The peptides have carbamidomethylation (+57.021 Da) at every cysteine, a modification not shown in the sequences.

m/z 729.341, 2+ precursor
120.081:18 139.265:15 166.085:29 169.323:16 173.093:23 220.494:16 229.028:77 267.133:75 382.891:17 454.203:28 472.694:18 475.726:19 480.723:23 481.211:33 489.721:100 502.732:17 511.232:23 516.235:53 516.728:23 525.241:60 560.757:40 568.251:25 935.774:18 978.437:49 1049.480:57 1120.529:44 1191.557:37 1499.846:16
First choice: TGSQHGPQNAAAATF (99%)
Modifications: none
Calculated monoisotopic mass: 1456.6695 Da
Explained intensity: 76%
Bond coverage: 8 of 14
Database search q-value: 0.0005
Taxon: Homo sapiens
Specificity: one end was not made by the enzyme
Peak labels: 166.085 = y1 | 267.133 = y2 | 511.232 = b5 | 568.251 = b6 | 454.203 = b9++ | 978.437 = b10 | 489.721 = b10++ | 1049.480 = b11 | 525.241 = b11++ | 1120.529 = b12 | 560.757 = b12++ | 1191.557 = b13 | 480.723 = b10-H2O++ | 481.211 = b10-NH3++ | 516.235 = b11-H2O++ | 516.728 = b11-NH3++ | 173.093 = int(AT) | 120.081 = imm. F

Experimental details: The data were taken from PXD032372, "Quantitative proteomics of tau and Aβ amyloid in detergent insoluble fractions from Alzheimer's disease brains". Source species: Homo sapiens. Enzyme: trypsin. Fragmentation by HCD; spectra measured on Orbitrap Eclipse.